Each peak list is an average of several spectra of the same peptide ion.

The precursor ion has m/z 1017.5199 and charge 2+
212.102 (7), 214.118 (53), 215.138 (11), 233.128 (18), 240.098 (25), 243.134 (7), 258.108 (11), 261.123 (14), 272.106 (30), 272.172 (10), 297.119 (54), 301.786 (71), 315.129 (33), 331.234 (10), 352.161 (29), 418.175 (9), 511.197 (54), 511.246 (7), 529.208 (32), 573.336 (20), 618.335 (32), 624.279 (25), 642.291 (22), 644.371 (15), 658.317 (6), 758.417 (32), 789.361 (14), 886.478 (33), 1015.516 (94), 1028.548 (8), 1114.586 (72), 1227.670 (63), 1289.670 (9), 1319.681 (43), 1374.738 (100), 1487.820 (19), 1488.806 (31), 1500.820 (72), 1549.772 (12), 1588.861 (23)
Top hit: EQGMTIFLVEQNANQALK
Confidence in the match: 99%
Modified residues: none
Formula: C88H144N24O29S
Calculated monoisotopic mass: 2033.0252 Da
Share of listed intensity explained: 59%
From protein: High-affinity branched-chain amino acid transport ATP-binding protein LivF (livF, P22731)
Organism: Escherichia coli
Ion assignments:
215.138,internal TI
240.098,b2-H2O
258.108,b2
297.119,b3-H2O
315.129,b3
331.234,y3
418.175,internal QGMT
529.208,b5-H2O
573.336,y5
642.291,b6-H2O
644.371,y6
758.417,y7
789.361,b7-H2O
886.478,y8
1015.516,y9
1114.586,y10
1227.670,y11
1374.738,y12
1487.820,y13
1488.806,y13+i
1588.861,y14

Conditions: Species of origin: Escherichia coli. MS2 fragmentation method: HCD.